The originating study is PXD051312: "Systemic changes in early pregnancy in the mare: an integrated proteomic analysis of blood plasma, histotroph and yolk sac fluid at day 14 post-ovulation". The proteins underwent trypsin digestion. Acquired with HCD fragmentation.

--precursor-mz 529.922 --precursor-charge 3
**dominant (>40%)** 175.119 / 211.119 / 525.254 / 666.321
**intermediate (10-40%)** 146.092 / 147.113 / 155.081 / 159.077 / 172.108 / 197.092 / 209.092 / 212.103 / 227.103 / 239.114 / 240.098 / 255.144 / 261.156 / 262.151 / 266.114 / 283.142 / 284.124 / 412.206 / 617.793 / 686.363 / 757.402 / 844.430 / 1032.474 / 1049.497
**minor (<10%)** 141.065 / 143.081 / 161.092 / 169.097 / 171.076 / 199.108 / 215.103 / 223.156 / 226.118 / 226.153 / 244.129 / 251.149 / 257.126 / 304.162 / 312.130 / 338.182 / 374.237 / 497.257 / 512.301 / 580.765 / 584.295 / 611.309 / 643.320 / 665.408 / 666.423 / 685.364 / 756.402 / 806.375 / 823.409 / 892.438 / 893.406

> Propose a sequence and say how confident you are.
QQPGQPEYAERER
Est. probability: 99%

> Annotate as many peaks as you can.
PG internal at 155.081; y1 at 175.119; PE-CO internal at 199.108; PE-H2O internal at 209.092; QP internal at 226.118; PE internal at 227.103; b2-H2O at 239.114; b2-NH3 at 240.098; b2 at 257.126; QPG internal at 283.142; y2 at 304.162; y6(2+) at 412.206; y8(2+) at 525.254; y9-NH3(2+) at 580.765; y10(2+) at 617.793; y5-NH3 at 643.320; y11(2+) at 666.321; y6-NH3 at 806.375; y6 at 823.409; y8-NH3 at 1032.474; y8 at 1049.497

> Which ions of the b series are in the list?
b2.

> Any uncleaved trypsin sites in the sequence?
Missed cleavages: 1; C-terminal to R11.